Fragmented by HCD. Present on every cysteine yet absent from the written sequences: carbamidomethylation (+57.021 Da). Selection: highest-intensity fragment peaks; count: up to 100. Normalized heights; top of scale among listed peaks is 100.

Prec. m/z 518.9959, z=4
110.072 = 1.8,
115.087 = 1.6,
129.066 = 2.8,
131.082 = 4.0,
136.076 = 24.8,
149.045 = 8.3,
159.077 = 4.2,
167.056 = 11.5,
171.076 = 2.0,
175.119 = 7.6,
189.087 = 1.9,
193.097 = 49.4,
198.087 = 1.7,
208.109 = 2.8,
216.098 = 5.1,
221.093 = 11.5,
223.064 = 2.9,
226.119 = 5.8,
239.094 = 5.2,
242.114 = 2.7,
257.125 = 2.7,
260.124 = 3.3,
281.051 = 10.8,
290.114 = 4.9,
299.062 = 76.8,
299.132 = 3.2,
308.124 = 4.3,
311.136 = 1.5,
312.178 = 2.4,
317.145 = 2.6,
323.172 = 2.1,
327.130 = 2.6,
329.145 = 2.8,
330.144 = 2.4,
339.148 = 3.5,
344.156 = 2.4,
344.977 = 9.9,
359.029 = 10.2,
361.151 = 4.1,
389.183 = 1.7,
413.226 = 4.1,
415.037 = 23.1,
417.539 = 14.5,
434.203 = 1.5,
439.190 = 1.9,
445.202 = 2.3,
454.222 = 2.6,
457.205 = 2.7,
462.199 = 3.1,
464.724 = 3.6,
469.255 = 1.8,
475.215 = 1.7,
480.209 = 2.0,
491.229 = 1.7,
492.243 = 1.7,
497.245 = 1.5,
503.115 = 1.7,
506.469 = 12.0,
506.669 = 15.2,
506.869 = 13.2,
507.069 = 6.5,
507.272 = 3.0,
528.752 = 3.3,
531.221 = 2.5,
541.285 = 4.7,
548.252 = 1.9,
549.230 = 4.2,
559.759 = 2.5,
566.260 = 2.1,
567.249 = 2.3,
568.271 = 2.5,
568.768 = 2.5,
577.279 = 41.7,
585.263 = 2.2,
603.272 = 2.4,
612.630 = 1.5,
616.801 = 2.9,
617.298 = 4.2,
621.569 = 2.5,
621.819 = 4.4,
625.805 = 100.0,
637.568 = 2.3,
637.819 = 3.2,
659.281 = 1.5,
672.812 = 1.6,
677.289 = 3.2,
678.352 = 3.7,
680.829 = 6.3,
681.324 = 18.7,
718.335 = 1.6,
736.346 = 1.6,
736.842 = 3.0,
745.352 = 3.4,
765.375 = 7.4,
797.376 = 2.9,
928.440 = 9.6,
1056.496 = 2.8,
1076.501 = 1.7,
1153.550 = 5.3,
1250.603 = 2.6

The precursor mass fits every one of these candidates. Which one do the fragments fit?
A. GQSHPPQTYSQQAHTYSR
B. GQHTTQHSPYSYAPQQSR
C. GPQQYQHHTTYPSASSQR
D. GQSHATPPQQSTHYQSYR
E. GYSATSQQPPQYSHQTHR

Option E, GYSATSQQPPQYSHQTHR. Series b and y, matched ions: 1 for A, 1 for B, 1 for C, 2 for D and 18 for E.

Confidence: very strong
Peak labels: 175.12 (y1), 312.18 (y2), 413.23 (y3), 541.29 (y4), 765.38 (y6), 928.44 (y7), 464.72 (y7++), 1056.50 (y8), 528.75 (y8++), 1153.55 (y9), 577.28 (y9++), 1250.60 (y10), 625.81 (y10++), 417.54 (y10+++), 797.38 (y13++), 221.09 (b2), 308.12 (b3), 480.21 (b5), 568.27 (y9-H2O++), 568.77 (y9-NH3++), 616.80 (y10-H2O++), 617.30 (y10-NH3++), 680.83 (y11-H2O++), 681.32 (y11-NH3++), 745.35 (y12-NH3++), 290.11 (b3-H2O), 361.15 (b4-H2O), 462.20 (b5-H2O), 549.23 (b6-H2O), 677.29 (b7-H2O), 193.10 (a2), 131.08 (SA-CO internal), 159.08 (SA internal), 171.08 (TS-H2O internal), 189.09 (TS internal), 198.09 (SQ-H2O internal), 216.10 (SQ internal), 226.12 (QP internal), 242.11 (SAT-H2O internal), 257.13 (QQ internal), 260.12 (SAT internal), 317.15 (TSQ internal), 323.17 (QPP internal), 344.16 (SQQ internal), 389.18 (PQY internal), 445.20 (TSQQ internal), 110.07 (imm(H)), 136.08 (imm(Y))